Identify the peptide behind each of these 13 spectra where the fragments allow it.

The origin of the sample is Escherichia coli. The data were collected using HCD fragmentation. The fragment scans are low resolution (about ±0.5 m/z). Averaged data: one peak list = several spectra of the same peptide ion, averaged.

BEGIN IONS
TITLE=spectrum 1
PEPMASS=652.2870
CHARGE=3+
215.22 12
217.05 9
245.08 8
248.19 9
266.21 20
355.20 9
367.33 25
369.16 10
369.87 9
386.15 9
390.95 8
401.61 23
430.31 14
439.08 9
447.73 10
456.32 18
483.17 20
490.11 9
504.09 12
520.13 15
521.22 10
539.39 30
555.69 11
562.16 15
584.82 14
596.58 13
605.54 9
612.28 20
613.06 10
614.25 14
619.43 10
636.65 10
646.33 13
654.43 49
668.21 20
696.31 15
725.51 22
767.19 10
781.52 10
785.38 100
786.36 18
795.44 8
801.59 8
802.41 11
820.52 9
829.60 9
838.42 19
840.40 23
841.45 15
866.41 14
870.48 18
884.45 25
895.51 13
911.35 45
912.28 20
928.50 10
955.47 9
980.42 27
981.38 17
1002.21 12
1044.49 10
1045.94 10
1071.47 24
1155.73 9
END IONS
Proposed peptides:
1. DETHELDAC(+57.02)VMDGN(+0.98)TL(+6.02)K, 0.99
Explained intensity: 46%; Protein: Isoaspartyl peptidase (iaaA, P37595)
Interpreted peaks: a2 = 217.05; b2 = 245.08; y2 = 266.21; y3 = 367.33; b8++ = 456.32; b4 = 483.17; y5 = 539.39; b5 = 612.28; y6 = 654.43; y7 = 785.38; y7 isotope = 786.36; b7 = 840.40; b7 isotope = 841.45; y8 = 884.45; b8 = 911.35; b8 isotope = 912.28; y9 = 1044.49; b9 = 1071.47

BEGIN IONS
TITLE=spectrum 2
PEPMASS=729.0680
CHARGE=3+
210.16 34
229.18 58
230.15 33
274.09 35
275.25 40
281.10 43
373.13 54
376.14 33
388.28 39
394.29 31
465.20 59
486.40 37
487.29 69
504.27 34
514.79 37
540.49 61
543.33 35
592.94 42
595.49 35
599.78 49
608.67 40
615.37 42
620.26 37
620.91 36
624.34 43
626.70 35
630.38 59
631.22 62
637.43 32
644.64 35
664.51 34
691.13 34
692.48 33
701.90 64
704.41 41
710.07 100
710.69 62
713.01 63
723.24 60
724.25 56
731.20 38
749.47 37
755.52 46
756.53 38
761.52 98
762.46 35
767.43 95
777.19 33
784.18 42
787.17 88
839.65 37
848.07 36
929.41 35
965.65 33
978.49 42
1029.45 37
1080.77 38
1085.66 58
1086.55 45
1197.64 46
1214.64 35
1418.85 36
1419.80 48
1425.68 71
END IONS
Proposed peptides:
1. KL(+6.02)N(+0.98)SAVFPGGQGGPLMHVIAGK, 0.99
Explained intensity: 25%; Protein: Serine hydroxymethyltransferase (glyA, P0A825)
Interpreted peaks: y3 = 275.25; y4 = 388.28; y5 = 487.29; y11++ = 540.49; b6 = 620.26; y6 = 624.34; y15++ = 710.07; p-H2O+++ = 723.24; y7 = 755.52; b7 = 767.43; y9 = 965.65; b10 = 978.49; y21++ = 1029.45; y15 = 1418.85

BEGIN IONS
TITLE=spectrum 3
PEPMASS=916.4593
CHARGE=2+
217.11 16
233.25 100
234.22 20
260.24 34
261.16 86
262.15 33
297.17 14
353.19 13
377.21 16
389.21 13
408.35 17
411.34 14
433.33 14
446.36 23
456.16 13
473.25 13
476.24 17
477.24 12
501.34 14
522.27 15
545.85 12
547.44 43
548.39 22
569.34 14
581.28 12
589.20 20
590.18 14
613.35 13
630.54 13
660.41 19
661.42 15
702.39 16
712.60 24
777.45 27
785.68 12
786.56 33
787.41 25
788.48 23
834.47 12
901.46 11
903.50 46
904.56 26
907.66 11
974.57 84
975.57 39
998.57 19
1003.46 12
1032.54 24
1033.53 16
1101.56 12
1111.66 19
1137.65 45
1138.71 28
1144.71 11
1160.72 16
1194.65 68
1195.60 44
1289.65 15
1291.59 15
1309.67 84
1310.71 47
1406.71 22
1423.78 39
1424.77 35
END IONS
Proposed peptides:
1. FLFN(+0.98)N(+0.98)GYADQITSVLK, 0.99
Explained intensity: 57%; Protein: Bifunctional aldehyde-alcohol dehydrogenase AdhE (adhE, P0A9Q7)
Interpreted peaks: a2 = 233.25; y2 = 260.24; b2 = 261.16; b3 = 408.35; y4 = 446.36; y5 = 547.44; y10++ = 569.34; y6 = 660.41; y14++ = 786.56; y7 = 788.48; a8 = 901.46; y8 = 903.50; y8 isotope = 904.56; p-H2O++ = 907.66; y9 = 974.57; y9 isotope = 975.57; y10 = 1137.65; y10 isotope = 1138.71; y11 = 1194.65; y11 isotope = 1195.60; y12 = 1309.67; y12 isotope = 1310.71; y13-H2O = 1406.71

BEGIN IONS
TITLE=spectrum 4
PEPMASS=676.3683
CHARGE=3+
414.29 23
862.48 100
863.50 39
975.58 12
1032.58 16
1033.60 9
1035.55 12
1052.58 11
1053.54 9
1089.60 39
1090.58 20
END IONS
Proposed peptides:
1. ILINTPASQGGIGDL(+6.02)YNFK, 0.60
Interpreted peaks: y7 = 862.48; y7 isotope = 863.50; y8 = 975.58; y9 = 1032.58; y9 isotope = 1033.60; b11-NH3 = 1035.55; b11 = 1052.58; b11 isotope = 1053.54; y10 = 1089.60; y10 isotope = 1090.58

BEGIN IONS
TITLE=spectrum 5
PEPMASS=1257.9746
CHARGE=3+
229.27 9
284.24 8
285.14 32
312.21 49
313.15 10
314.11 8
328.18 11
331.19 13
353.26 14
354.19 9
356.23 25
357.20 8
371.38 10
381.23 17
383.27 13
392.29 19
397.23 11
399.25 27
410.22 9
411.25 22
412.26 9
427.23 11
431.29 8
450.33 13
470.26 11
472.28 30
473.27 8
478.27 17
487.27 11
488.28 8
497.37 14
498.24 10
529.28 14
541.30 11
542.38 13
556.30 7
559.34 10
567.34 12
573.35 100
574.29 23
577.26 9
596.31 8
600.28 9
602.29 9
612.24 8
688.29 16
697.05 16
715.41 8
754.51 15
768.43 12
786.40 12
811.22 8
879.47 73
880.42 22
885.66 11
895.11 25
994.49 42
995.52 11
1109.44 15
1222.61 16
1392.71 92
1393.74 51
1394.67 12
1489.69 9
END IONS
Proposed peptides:
1. GVQAMLDAVIDYLPSPVDVPAIN(+0.98)GIL(+6.02)DDGKDTPAER, 0.90
Explained intensity: 46%; Protein: Elongation factor G (fusA, P0A6M8)
Interpreted peaks: b3 = 285.14; a4 = 328.18; b4 = 356.23; b5-NH3 = 470.26; y4 = 472.28; y4 isotope = 473.27; b5 = 487.27; y5-NH3 = 556.30; y5 = 573.35; y5 isotope = 574.29; b6 = 600.28; y6 = 688.29; y13++ = 697.05; b7 = 715.41; y14++ = 754.51; b8-H2O = 768.43; b8 = 786.40; y17++ = 895.11; y11 = 1222.61; y13 = 1392.71; y13 isotope = 1393.74; y14-H2O = 1489.69

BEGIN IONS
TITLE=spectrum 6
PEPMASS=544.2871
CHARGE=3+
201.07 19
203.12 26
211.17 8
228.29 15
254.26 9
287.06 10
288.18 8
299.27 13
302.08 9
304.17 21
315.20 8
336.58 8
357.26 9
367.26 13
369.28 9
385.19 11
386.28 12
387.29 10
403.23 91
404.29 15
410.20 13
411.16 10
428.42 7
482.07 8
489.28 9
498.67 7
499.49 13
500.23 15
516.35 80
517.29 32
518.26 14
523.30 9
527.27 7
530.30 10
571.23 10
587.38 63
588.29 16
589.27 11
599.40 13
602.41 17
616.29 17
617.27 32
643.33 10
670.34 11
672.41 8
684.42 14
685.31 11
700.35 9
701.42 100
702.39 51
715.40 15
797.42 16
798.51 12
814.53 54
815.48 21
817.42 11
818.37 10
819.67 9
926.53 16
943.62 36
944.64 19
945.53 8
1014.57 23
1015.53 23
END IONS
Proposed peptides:
1. MAVTNVAELN(+0.98)ALVER, 0.60
2. MAVTN(+0.98)VAELNALVER, 0.40
Protein: Bifunctional aldehyde-alcohol dehydrogenase AdhE (adhE, P0A9Q7)
Interpreted peaks for the first candidate: b2 = 203.12; b3 = 302.08; y2 = 304.17; b4-H2O or y3-H2O = 385.19; y3 or b4 = 403.23; a5 = 489.28; b5-NH3 = 500.23; y4 = 516.35; y5 = 587.38; y5 isotope = 588.29; b6 = 616.29; y6-H2O = 684.42; y6 = 702.39; y8-H2O = 926.53

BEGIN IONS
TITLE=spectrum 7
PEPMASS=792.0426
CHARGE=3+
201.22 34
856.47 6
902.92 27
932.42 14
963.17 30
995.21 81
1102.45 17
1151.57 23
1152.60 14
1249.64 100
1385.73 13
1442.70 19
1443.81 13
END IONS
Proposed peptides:
1. LSANWM(+15.99)AAAGHPGEDAGLYEAVK, 0.60
Interpreted peaks: b2 = 201.22; b9 = 932.42; y19++ = 995.21; y11 = 1151.57; y11 isotope = 1152.60; y13 = 1385.73; y14 = 1442.70; y14 isotope = 1443.81

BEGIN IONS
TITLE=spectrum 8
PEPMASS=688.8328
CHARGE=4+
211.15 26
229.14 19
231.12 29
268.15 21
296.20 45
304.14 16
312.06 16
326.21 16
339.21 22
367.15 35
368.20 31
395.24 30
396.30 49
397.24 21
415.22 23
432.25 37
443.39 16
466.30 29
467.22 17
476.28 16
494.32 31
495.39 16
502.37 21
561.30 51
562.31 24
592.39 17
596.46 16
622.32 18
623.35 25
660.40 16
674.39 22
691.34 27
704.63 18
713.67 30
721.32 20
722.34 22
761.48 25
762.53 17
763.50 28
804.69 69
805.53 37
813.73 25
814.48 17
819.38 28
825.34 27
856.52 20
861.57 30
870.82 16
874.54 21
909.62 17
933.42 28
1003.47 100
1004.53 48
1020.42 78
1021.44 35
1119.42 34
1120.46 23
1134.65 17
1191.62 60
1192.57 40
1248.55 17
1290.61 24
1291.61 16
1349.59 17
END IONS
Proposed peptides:
1. Q(-17.03)LAAVAHSLEMGVLTEVSNEEEQER, 0.99
Explained intensity: 55%; Protein: Tryptophan biosynthesis protein TrpCF (trpC, P00909)
Interpreted peaks: a3 = 268.15; b3 = 296.20; y2 = 304.14; a4 = 339.21; b4 = 367.15; y3-NH3 = 415.22; y3 = 432.25; b5 = 466.30; b10++ = 502.37; y4 = 561.30; y4 isotope = 562.31; b12++ = 596.46; b7 = 674.39; b8 = 761.48; y6 = 819.38; b9-H2O = 856.52; b9 = 874.54; y7 = 933.42; b10 = 1003.47; b10 isotope = 1004.53; y8 = 1020.42; y8 isotope = 1021.44; y9 = 1119.42; y9 isotope = 1120.46; b11 = 1134.65; b12 = 1191.62; b12 isotope = 1192.57; y10 = 1248.55; b13 = 1290.61; b13 isotope = 1291.61; y11 = 1349.59

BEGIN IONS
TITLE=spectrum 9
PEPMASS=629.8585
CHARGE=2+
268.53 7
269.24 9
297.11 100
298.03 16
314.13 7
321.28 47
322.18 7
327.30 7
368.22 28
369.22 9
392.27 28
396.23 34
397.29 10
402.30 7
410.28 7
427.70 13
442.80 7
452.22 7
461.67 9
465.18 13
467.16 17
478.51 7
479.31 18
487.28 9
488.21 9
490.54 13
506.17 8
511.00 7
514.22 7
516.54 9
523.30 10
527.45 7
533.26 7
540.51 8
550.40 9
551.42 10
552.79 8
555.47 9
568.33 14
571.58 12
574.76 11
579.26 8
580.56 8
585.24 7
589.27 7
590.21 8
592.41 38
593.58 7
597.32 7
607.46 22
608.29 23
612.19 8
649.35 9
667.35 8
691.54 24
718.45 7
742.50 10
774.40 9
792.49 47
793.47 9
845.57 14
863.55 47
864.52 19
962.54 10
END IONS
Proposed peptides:
1. Q(-17.03)GQVATVL(+6.02)SAPAK, 0.99
Explained intensity: 47%; Protein: Bifunctional aspartokinase/homoserine dehydrogenase 1 (thrA, P00561)
Interpreted peaks: a3 = 269.24; b3 = 297.11; a4 or y4-H2O = 368.22; b4 = 396.23; b4 isotope = 397.29; b5 = 467.16; b6 = 568.33; y6 = 592.41; y6 isotope = 593.58; b7-H2O = 649.35; b7 = 667.35; y7 = 691.54; y8 = 792.49; y8 isotope = 793.47; y9-H2O = 845.57; y9 = 863.55; y9 isotope = 864.52; y10 = 962.54

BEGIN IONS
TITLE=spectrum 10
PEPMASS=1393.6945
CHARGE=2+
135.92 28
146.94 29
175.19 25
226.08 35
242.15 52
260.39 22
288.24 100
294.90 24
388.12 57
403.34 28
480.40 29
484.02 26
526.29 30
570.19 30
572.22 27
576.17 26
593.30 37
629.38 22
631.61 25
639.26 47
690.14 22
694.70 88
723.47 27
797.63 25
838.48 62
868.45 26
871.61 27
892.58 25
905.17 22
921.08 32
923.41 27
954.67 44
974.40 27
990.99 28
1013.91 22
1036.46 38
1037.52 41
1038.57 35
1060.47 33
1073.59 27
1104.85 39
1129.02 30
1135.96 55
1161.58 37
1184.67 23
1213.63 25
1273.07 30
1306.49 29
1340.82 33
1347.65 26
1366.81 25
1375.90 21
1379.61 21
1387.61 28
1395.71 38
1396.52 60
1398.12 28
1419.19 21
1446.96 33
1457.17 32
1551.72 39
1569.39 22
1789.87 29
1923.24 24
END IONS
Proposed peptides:
1. LQMQQLQQN(+0.98)NIVYFDLDKYDIR, 0.60
2. LQMQQLQQNN(+0.98)IVYFDLDKYDIR, 0.25
Protein: Peptidoglycan-associated lipoprotein (pal, P0A912)
Interpreted peaks for the first candidate: y1 = 175.19; b2 = 242.15; y2 = 288.24; y3 = 403.34; b5 = 629.38; y5 = 694.70; y8 = 1037.52; y9 = 1184.67; y20++ = 1273.07; b11 = 1340.82; y10 = 1347.65; y11 = 1446.96

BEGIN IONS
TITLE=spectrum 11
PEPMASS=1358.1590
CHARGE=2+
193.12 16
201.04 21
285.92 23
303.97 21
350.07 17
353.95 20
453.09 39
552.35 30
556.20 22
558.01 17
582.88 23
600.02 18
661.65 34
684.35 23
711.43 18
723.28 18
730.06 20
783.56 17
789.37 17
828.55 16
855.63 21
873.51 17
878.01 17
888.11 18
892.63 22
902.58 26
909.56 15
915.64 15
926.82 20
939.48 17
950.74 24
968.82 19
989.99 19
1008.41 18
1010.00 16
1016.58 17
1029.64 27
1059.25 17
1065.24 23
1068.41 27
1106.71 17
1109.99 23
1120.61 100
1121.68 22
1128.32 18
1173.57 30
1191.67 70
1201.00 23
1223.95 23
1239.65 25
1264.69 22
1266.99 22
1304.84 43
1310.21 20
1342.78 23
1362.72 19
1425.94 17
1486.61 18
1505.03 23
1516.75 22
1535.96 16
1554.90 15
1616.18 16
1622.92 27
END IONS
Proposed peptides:
1. Q(-17.03)NAGVVGQDSETIELAPEYAEAIATR, 0.90
Explained intensity: 30%
Interpreted peaks: b4 = 353.95; b5 = 453.09; b6 = 552.35; b10 = 939.48; y18++ = 989.99; b11 = 1068.41; y10 = 1120.61; y10 isotope = 1121.68; y11-H2O = 1173.57; y11 = 1191.67; b13-H2O = 1264.69; y12 = 1304.84

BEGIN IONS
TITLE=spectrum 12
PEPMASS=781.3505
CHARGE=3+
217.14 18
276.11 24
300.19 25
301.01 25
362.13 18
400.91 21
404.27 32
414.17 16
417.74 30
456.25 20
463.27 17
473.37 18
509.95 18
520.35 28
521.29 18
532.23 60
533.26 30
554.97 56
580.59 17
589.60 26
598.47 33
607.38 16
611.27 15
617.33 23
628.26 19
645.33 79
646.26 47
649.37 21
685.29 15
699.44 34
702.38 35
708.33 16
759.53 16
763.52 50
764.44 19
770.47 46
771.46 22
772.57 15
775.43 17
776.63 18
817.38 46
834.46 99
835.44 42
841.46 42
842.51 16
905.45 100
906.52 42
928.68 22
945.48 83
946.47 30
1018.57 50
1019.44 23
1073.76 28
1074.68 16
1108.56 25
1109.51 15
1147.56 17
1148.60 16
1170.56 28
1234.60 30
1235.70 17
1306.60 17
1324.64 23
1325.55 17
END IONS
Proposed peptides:
1. M(+15.99)QQQLGDQYSEL(+6.02)AANEGYM(+15.99)K, 0.99
Explained intensity: 50%; Protein: Periplasmic chaperone PpiD (ppiD, P0ADY1)
Interpreted peaks: b2 = 276.11; b3 = 404.27; b8++ = 473.37; y9++ = 509.95; b4 = 532.23; b9++ = 554.97; b10++ = 598.47; a5 = 617.33; b5-NH3 = 628.26; b5 = 645.33; b6-NH3 = 685.29; y12++ = 699.44; b6 = 702.38; y13++ = 763.52; p-H2O+++ = 775.43; b7 = 817.38; b15-H2O++ = 841.46; b8 = 945.48; b8 isotope = 946.47; y9 = 1018.57; y9 isotope = 1019.44; b9 = 1108.56; b9 isotope = 1109.51; y10 = 1147.56; y11 = 1234.60; y11 isotope = 1235.70; b11-H2O = 1306.60; b11 = 1324.64; b11 isotope = 1325.55

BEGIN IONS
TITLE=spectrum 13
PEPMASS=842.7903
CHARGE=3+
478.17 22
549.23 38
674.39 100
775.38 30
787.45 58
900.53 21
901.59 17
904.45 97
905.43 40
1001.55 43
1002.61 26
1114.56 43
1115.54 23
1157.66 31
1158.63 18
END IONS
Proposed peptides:
1. Q(-17.03)HNDAILEPLIAAGVTLLPNTSGAK, 0.90
Explained intensity: 97%; Protein: Thiazole synthase (thiG, P30139)
Interpreted peaks: b4 = 478.17; b5 = 549.23; y7 = 674.39; b7 = 775.38; y8 = 787.45; y9 = 900.53; b8 = 904.45; b8 isotope = 905.43; y10 = 1001.55; y10 isotope = 1002.61; b10 = 1114.56; b10 isotope = 1115.54; y12 = 1157.66; y12 isotope = 1158.63